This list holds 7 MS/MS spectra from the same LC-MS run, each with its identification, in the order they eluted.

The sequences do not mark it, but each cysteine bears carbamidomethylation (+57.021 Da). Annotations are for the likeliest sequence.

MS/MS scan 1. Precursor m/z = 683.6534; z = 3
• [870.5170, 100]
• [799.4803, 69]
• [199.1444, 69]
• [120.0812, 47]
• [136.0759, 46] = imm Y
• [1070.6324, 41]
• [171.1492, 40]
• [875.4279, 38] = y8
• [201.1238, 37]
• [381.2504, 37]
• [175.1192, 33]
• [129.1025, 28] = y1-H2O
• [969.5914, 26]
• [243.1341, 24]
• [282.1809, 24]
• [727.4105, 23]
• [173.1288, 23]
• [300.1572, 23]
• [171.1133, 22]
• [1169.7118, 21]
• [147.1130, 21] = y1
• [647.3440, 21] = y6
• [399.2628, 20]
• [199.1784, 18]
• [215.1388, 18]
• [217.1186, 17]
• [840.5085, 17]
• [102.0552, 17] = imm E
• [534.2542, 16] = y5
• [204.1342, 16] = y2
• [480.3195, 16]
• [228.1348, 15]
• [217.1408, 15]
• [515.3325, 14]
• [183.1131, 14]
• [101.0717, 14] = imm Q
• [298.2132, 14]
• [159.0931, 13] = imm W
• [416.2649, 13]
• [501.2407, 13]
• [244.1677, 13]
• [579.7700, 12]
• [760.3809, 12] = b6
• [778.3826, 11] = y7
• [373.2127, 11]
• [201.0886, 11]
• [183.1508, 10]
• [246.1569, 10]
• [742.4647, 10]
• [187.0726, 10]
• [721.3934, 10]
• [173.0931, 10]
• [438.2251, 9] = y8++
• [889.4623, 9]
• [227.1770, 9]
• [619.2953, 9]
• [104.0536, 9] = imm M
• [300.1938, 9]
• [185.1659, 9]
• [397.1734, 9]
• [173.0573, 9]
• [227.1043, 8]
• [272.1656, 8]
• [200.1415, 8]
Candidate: APEWYIGDQNPMLNSEGK 0.90
Modifications: none; Precursor error: +3.6 ppm; Residues the ladder does not order: A1-I6, G7-N10, N14-E16
Probably mixed in: VVVTVAGQVVGLAR, 2+, precursor 684.42. Ions: y1 175.1192, b2 199.1444, y2 246.1569, b3 298.2132, b4 399.2628, y4 416.2649, y5 515.3325, y7 742.4647, y8 799.4803, y9 870.5170, y10 969.5914, y11 1070.6324, y12 1169.7118

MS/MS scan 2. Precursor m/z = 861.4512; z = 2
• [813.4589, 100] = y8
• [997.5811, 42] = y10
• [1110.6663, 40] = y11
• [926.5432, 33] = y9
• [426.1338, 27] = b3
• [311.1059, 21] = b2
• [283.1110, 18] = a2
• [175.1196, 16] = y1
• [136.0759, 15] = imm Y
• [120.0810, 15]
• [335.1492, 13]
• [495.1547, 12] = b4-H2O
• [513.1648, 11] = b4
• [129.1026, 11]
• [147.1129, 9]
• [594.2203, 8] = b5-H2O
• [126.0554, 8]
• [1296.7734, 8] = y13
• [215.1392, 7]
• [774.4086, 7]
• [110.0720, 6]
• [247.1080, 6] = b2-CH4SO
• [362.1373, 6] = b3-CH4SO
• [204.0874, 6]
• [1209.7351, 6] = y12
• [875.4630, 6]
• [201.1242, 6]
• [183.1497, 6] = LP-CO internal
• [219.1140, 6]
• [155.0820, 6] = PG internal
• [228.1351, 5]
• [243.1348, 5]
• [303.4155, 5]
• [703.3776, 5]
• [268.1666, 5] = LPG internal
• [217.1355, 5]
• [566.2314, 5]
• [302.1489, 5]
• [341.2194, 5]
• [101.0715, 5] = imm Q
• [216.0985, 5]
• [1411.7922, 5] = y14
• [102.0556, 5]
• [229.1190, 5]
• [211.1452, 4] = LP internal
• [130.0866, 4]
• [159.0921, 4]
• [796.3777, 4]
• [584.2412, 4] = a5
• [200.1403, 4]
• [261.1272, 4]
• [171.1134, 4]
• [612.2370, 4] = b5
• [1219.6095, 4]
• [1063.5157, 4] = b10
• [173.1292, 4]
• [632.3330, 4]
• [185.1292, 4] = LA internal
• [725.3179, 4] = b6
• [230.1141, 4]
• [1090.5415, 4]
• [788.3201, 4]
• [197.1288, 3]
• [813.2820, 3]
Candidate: M[Oxidation]YDSVLALPGALQATR 0.99
Modifications: oxidation on M1; Precursor error: +3.5 ppm; Residues the ladder does not order: M1-Y2, P9-G10, A11-T15

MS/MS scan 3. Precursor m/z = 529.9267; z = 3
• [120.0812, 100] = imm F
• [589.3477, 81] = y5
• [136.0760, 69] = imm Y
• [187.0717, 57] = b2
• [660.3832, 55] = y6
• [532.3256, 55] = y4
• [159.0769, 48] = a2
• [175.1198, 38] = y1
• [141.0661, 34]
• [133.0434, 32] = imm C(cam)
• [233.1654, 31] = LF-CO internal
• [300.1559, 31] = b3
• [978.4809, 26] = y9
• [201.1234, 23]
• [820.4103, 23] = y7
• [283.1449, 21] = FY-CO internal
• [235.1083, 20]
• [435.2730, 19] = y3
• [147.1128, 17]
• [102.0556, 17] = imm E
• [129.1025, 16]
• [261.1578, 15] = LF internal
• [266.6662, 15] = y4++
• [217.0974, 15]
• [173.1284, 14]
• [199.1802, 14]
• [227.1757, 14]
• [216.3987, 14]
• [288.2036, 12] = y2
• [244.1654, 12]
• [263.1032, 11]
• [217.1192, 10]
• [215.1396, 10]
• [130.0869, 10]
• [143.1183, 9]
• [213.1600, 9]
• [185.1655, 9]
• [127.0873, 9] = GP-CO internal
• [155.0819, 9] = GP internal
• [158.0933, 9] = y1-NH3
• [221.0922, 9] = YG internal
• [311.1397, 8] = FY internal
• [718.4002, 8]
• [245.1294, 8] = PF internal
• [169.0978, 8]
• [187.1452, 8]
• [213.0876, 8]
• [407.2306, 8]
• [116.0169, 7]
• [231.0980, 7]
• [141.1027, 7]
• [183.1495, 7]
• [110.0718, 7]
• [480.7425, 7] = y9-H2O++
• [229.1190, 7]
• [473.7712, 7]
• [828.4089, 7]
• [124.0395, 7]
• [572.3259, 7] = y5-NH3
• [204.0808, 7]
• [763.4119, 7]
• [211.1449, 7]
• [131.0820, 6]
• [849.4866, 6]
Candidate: GELFYGTCAGPFLR 0.99
Modifications: only the fixed ones; Precursor error: +2.0 ppm; Residues the ladder does not order: G1-E2, F4-Y5, G6-T7

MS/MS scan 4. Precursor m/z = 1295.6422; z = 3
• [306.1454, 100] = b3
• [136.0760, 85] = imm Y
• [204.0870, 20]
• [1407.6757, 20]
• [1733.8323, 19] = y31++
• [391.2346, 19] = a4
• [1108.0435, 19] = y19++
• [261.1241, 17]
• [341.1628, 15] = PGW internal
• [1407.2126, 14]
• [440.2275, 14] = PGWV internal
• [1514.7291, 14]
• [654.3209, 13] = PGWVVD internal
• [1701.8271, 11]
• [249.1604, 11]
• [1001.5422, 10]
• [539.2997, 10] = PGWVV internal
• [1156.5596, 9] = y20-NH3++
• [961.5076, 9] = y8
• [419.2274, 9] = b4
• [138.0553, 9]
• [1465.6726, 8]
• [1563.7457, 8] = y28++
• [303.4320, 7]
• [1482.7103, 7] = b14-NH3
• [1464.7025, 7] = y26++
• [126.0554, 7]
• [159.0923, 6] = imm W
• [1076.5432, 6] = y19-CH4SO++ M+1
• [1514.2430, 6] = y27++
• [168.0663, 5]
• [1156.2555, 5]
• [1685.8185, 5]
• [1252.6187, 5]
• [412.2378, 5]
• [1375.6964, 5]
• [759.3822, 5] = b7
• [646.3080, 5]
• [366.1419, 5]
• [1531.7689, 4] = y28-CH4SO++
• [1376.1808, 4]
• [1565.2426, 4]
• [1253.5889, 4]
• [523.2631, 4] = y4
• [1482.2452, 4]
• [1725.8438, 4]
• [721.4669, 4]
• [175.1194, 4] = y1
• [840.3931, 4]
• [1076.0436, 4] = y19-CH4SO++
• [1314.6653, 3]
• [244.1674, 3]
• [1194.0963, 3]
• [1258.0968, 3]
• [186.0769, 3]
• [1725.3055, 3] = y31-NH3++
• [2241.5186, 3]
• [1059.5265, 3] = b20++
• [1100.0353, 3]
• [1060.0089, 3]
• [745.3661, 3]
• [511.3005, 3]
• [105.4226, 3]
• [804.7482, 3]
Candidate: AAYIPGWVVDGEIQGNPPRPEM[Oxidation]TEATQPVLENFSR 0.90
Modifications: oxidation on M22; Precursor error: +5.4 ppm; Residues the ladder does not order: A1-Y3, P5-W7, D10-N16, P17-P20, E21-Q27, P28-E31, N32-S34

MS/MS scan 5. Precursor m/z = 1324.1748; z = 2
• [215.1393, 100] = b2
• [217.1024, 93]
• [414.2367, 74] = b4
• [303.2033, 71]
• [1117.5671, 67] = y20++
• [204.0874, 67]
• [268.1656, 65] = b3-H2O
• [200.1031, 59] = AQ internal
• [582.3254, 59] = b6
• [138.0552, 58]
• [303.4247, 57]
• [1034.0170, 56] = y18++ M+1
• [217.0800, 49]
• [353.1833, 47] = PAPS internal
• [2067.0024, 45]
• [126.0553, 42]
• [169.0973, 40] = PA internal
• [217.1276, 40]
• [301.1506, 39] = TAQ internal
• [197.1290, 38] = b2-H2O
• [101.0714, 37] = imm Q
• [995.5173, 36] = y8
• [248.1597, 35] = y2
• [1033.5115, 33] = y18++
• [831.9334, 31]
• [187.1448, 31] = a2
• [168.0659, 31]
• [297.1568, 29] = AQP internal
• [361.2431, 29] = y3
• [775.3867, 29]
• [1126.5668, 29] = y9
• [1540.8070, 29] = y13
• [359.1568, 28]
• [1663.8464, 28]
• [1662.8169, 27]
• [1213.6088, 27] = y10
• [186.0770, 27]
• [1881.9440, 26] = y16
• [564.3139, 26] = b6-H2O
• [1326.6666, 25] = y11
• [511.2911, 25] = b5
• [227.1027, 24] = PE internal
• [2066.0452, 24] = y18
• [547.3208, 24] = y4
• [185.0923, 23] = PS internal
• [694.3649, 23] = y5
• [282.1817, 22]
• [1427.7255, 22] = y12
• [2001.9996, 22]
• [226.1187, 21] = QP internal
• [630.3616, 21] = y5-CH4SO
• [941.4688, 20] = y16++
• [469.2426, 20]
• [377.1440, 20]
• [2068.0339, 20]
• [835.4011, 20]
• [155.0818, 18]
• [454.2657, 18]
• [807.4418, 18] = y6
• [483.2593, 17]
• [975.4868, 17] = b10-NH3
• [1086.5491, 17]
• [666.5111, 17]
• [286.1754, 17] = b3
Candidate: LTAQPAPSPEDLTLSMSTIM[Oxidation]WLTK 0.99
Modifications: oxidation on M20; Precursor error: +2.5 ppm; Residues the ladder does not order: L1-T2, P7-S8, P9-D11, S17-T18, T23-K24

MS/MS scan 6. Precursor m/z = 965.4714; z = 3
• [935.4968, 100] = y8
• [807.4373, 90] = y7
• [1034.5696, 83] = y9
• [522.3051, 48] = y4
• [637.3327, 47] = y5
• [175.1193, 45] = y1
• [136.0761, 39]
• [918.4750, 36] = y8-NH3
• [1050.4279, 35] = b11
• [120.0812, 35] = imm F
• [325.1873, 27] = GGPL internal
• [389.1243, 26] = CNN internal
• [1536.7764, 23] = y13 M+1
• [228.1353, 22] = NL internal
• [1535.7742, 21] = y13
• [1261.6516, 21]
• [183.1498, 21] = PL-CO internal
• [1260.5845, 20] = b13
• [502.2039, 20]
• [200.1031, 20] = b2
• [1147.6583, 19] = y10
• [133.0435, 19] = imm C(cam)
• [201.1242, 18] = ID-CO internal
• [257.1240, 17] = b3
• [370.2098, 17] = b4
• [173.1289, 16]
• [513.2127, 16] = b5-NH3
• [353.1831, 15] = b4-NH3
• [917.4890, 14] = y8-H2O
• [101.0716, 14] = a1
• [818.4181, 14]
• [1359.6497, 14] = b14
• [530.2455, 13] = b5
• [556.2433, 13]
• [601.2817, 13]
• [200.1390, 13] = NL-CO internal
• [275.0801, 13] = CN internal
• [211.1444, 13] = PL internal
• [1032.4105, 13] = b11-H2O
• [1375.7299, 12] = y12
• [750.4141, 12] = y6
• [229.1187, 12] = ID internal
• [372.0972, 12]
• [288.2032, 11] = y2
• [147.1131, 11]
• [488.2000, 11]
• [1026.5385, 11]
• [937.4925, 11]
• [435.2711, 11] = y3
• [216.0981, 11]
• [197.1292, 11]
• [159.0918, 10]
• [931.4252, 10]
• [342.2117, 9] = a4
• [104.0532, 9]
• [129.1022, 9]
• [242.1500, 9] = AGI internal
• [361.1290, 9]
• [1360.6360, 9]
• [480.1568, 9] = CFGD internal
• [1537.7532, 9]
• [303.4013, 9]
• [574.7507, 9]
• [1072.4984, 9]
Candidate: QAGICFGDSGGPLVCNNLVQGIDSFIR 0.99
Modifications: only the fixed ones; Precursor error: +2.5 ppm; Residues the ladder does not order: Q1-A2, F6-G11, P12-L13

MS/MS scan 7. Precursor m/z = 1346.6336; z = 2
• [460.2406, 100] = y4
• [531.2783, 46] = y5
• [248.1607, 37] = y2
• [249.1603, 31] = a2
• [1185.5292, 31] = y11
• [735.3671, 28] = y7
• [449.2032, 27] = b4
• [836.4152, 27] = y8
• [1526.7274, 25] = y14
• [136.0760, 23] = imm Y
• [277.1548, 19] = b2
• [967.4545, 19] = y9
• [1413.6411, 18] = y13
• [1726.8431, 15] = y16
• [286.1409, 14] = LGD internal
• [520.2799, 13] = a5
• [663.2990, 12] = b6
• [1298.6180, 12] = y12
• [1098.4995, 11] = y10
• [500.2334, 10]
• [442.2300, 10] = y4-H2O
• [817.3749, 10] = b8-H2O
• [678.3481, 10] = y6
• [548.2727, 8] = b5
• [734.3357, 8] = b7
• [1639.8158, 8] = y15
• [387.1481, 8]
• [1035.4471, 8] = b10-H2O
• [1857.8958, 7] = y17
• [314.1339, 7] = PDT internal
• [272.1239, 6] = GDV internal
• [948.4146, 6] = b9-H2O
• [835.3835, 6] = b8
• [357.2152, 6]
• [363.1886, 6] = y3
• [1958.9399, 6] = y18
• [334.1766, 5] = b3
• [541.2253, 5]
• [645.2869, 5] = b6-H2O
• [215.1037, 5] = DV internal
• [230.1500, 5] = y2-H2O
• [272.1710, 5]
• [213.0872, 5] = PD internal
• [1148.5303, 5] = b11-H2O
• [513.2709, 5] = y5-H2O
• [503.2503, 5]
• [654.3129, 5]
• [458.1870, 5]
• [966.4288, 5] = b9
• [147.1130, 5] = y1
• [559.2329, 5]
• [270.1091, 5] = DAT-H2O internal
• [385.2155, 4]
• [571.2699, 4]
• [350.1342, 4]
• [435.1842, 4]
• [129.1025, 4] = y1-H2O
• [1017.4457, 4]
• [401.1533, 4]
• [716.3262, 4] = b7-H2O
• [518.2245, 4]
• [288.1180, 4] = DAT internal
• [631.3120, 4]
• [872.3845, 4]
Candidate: YLGDVDATMSILDISMMTGFAPDTK 0.99
Modifications: none; Precursor error: +1.7 ppm; Residues the ladder does not order: Y1-L2

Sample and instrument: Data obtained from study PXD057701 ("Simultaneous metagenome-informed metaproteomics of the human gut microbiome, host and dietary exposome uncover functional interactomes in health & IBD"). The study's record names Homo sapiens and Mus musculus. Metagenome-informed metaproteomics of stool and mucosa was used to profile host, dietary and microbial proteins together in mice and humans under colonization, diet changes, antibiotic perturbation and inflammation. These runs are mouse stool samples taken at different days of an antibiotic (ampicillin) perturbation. Enzyme used for proteolysis: trypsin. Fragmentation was carried out by HCD.